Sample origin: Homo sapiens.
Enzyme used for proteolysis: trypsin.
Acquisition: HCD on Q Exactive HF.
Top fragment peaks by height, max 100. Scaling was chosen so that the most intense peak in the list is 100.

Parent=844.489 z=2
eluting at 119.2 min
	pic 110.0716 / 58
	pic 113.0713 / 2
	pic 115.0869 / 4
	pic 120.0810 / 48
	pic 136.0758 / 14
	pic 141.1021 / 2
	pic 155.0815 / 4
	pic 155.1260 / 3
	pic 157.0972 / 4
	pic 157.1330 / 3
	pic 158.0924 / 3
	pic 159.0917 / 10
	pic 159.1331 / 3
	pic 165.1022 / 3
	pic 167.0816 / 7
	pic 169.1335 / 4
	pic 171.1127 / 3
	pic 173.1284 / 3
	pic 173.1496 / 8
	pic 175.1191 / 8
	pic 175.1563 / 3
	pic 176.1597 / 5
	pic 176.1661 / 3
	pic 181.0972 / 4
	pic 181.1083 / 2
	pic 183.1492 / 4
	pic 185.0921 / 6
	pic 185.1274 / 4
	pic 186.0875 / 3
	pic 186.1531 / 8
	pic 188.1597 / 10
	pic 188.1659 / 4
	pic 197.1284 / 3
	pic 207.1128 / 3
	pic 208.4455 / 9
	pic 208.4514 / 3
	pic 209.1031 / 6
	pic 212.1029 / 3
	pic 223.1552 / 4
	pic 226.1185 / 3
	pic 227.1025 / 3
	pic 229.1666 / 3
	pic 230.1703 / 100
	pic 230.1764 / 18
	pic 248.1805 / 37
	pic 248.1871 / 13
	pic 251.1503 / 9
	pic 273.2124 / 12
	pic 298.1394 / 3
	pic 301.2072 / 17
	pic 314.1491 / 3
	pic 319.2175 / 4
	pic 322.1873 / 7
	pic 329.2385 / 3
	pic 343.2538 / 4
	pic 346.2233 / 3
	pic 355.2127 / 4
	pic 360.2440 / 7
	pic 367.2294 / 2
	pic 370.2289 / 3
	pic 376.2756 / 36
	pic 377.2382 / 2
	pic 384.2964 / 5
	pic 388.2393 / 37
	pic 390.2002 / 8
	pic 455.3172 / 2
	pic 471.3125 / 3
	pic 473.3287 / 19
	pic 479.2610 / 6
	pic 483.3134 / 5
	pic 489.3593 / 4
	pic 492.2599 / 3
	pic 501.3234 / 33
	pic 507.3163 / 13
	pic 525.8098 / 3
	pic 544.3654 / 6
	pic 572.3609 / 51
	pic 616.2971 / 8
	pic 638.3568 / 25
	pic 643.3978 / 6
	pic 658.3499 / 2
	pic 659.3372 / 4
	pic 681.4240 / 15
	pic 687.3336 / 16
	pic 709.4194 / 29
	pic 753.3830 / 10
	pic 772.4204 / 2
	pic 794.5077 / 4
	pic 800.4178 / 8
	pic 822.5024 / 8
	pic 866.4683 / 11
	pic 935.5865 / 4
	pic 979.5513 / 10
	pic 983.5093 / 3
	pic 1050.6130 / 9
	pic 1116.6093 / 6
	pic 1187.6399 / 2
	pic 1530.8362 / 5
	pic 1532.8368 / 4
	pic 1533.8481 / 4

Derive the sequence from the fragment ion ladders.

The precursor at m/z 844.489 with charge 2+ has a neutral mass of 1686.963 Da.

Stepping through the y ions from the C-terminus, beginning from water plus a proton (19.018):
y1 376.2756: +357.2578 = K(+229.16)
y2 507.3163: +131.0407 = M
y3 638.3568: +131.0405 = M
y4 753.3830: +115.0262 = D
y5 866.4683: +113.0853 = L/I
y6 979.5513: +113.0830 = L/I
y7 1116.6093: +137.0580 = H
y8 1187.6399: +71.0306 = A
Difference between MH+ and the last y ion: 500.33 = a gap (residues unknown)

From the N-terminus, the b series, with one proton (1.007) as its origin:
b1 301.2072: +300.1999 = A with the terminal +229.16
b2 388.2393: +87.0321 = S
b3 501.3234: +113.0841 = L/I
b4 572.3609: +71.0375 = A
b5 709.4194: +137.0585 = H
b6 822.5024: +113.0830 = L/I
b7 935.5865: +113.0841 = L/I
b8 1050.6130: +115.0265 = D
Last b ion to whole peptide (MH+, less water): 619.35 = a gap (residues unknown)

Matched peptide: (tmt)-ASLAHLLDMMK(tmt). Calculated mass: 1686.957 Da. Telling L from I takes more than these masses.

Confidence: very high
Fragment matches: 110.0716 is immonium H, 157.1330 is int. LA-CO, 181.1083 is int. AH-CO, 185.1274 is int. LA, 209.1031 is int. AH, 223.1552 is int. HL-CO, 230.1703 is intact tag, 251.1503 is int. HL, 273.2124 is a1, 301.2072 is b1, 322.1873 is int. LAH, 355.2127 is b5²⁺, 360.2440 is a2, 370.2289 is b2-H2O, 376.2756 is y1, 388.2393 is b2, 473.3287 is a3, 479.2610 is int. HLLD, 483.3134 is b3-H2O, 501.3234 is b3, 507.3163 is y2, 525.8098 is b8²⁺, 544.3654 is a4, 572.3609 is b4, 638.3568 is y3, 681.4240 is a5, 709.4194 is b5, 753.3830 is y4, 794.5077 is a6, 822.5024 is b6, 866.4683 is y5, 935.5865 is b7, 979.5513 is y6, 1050.6130 is b8, 1116.6093 is y7, 1187.6399 is y8